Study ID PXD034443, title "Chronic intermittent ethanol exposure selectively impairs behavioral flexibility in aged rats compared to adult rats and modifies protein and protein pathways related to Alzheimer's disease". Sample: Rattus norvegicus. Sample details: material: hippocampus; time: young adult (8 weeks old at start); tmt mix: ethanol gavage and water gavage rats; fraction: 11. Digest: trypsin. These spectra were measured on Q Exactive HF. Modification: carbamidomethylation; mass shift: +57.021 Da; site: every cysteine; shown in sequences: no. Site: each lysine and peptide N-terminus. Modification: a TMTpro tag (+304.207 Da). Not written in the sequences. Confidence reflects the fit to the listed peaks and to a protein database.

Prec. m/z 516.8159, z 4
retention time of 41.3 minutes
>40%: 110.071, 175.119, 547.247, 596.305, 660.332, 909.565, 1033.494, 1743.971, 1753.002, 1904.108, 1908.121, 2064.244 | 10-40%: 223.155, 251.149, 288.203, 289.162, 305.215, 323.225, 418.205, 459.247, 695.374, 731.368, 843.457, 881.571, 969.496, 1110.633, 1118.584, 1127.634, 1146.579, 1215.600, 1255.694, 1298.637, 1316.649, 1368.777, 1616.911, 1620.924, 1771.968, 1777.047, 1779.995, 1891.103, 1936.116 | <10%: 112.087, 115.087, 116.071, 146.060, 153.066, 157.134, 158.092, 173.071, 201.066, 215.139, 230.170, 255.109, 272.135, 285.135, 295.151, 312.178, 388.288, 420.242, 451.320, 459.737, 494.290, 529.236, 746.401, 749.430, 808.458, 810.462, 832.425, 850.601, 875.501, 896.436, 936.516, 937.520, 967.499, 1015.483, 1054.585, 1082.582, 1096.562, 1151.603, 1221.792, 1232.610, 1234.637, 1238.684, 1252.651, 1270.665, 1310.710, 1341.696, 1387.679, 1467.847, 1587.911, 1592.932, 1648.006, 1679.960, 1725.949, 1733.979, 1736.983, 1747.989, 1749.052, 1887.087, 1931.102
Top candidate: KLSQRPTVEELR
Estimated confidence: very likely
Mods: only the fixed ones
Calculated monoisotopic mass: 2063.2348 Da
Bond coverage: 6 of 11
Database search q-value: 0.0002
Species: Rattus norvegicus
Order not fixed by the main ion series: K1-L2, S3-R5, T7-E9
Ion assignments:
precursor 2064.244
y(1) 175.119
y(2) 288.203
y(7) 843.457
b(10) 1777.047
cleaved tag 305.215
y(1)-NH3 158.092
a(10) 1749.052
b(9) 1648.006
imm R-NH3 112.087
b(5) 1221.792
y(6) 746.401
b(2) 850.601
y(11)-NH3 1310.710